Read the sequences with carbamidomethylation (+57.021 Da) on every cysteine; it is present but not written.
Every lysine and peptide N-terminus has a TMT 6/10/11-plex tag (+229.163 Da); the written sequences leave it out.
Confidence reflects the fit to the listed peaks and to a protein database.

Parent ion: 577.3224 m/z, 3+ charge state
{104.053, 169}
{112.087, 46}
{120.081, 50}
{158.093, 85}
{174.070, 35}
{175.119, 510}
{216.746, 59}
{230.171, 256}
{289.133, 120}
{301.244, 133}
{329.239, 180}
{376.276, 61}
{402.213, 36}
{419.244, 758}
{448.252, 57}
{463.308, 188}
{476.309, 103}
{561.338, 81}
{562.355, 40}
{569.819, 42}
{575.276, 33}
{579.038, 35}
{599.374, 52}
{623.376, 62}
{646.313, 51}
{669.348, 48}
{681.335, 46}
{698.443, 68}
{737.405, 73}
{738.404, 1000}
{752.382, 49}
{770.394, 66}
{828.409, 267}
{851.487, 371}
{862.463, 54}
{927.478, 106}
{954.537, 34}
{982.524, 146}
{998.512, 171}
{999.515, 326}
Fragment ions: {"y1": 175.12, "y5": 575.28, "y6": 646.31, "b4": 599.37, "b5": 698.44, "y1-NH3": 158.09, "b8-NH3": 954.54, "immonium M": 104.05, "immonium R-NH3": 112.09, "tag ion": 230.17}
Peptide candidates:
1. GLQAVMAALAN(deam)GEVR: 45%
2. other: 55%

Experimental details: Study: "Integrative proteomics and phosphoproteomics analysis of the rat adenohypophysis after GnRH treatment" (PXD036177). In terms of species, the sample is from Rattus norvegicus. The sample: material: adenohypophysis; multiplexed conditions: negative control and GnRH (gonadorelin) treated. The proteins had been digested by trypsin. Fragmentation was carried out by HCD, with Q Exactive HF as the instrument.